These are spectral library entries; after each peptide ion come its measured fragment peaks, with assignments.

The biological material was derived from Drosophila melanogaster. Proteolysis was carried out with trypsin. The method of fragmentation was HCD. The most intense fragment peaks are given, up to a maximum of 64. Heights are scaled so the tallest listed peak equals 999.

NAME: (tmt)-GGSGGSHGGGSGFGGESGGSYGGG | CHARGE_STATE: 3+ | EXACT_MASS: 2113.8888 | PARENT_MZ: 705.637
mz;relative abundance;Annotation
110.072;684;imm H
115.051;170;y2-H2O
119.050;74;
120.081;216;imm F
133.061;168;y2
136.076;938;imm Y
145.061;109;int GS
173.150;93;
175.119;227;
176.160;60;
188.160;56;
190.083;69;y3
221.093;90;int YG
223.108;95;
226.119;69;
230.171;999;whole tag
244.093;75;int GGE
246.157;71;
248.182;85;
249.124;68;
331.219;63;
358.230;111;
371.197;59;
376.277;333;
385.194;95;b7^2+
413.705;161;b8^2+
442.215;95;b9^2+
470.727;208;b10^2+
490.320;64;
500.246;74;
505.237;114;b11-H2O^2+
514.243;84;b11^2+
521.296;112;
533.749;165;b12-H2O^2+
537.306;126;
542.754;398;b12^2+
545.291;64;b5
547.294;191;
560.281;79;
602.291;254;
604.327;84;a6
616.287;139;b13^2+
632.321;223;b6
644.799;272;b14^2+
673.310;209;b15^2+
677.389;76;
687.390;112;
696.893;104;
723.834;98;
737.832;159;b16^2+
741.387;79;a7
769.381;181;b7
808.391;64;b8-H2O
813.415;60;
864.501;124;
1035.516;59;
1053.529;66;
1080.579;87;
1181.629;85;
1238.659;72;
1252.655;60;
1253.662;132;
1255.673;180;
1256.672;268;
END
Conf.: 0.99

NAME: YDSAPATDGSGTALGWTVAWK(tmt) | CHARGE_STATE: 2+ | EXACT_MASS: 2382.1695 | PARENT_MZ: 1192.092
mz;relative abundance;Annotation
136.076;523;imm Y
141.103;277;int AP-CO
147.113;53;
159.092;281;imm W
169.098;538;int AP
173.092;57;int AT
207.113;62;
228.098;61;
230.171;405;whole tag
233.129;59;
238.120;56;
242.151;52;int ALG
244.109;58;int GW
251.103;59;a2
252.135;185;int PAT-H2O
256.093;122;int DSA-H2O
270.145;276;int PAT
274.104;84;int DSA
279.098;274;b2
333.194;77;
345.157;68;int GWT
348.120;226;b3-H2O
366.131;127;b3
367.162;116;
376.277;838;y1
385.173;345;int PATD
391.162;89;
400.147;79;
404.231;57;
419.158;80;b4-H2O
424.184;77;
442.194;104;int PATDG
471.185;84;
483.184;52;
508.262;108;
511.216;60;
562.357;893;y2
568.237;53;
572.234;72;
595.294;63;
633.394;999;y3
651.275;51;
659.305;56;
666.331;197;
669.285;96;
732.462;394;y4
740.324;122;
758.332;64;
833.511;458;y5
834.424;88;
935.472;59;
1019.591;172;y6
1050.499;79;
1076.612;505;y7
1189.695;210;y8
1260.732;132;y9
1361.785;57;y10
1362.785;63;y10 iso1
1418.801;65;y11
1419.805;89;y11 iso1
1506.835;52;
1562.852;74;y13
1563.861;119;y13 iso1
1678.884;93;
END
Conf.: 0.99

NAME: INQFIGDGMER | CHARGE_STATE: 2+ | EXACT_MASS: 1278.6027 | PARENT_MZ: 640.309
mz;relative abundance;Annotation
110.072;49;
112.087;69;imm R-NH3
113.071;53;
116.071;67;
120.081;260;imm F
132.077;174;
136.076;740;
141.102;69;
158.092;80;y1-NH3
171.077;58;
175.119;611;y1
183.113;150;
189.087;60;
199.072;97;
200.140;70;a2
209.056;48;
211.108;105;b2-NH3
213.124;48;
217.082;58;
226.083;96;
227.859;47;
228.135;306;b2
230.078;67;int GDG
230.129;112;
230.171;129;
231.113;102;
233.165;48;
235.145;59;
243.109;290;int NQ
245.162;48;
248.140;118;int QF-CO
258.124;69;
267.110;51;
269.125;114;
272.136;48;
276.135;60;int QF
285.120;71;
287.136;136;y2-NH3
301.244;92;
327.146;67;
328.130;52;
329.239;167;
339.167;86;b3-NH3
343.162;63;int IGDG
356.193;146;b3
361.118;48;int GDGM
390.178;122;int NQF
418.175;58;y3-NH3
428.308;141;
441.214;116;
452.226;158;
457.187;48;
492.224;999;y4
607.251;79;y5
647.246;88;y6-NH3
654.286;111;
664.273;703;y6
777.358;503;y7
801.353;203;
900.424;72;
924.426;292;y8
1035.459;88;y9-NH3
1052.486;82;y9
1166.527;79;y10
END
Conf.: 0.99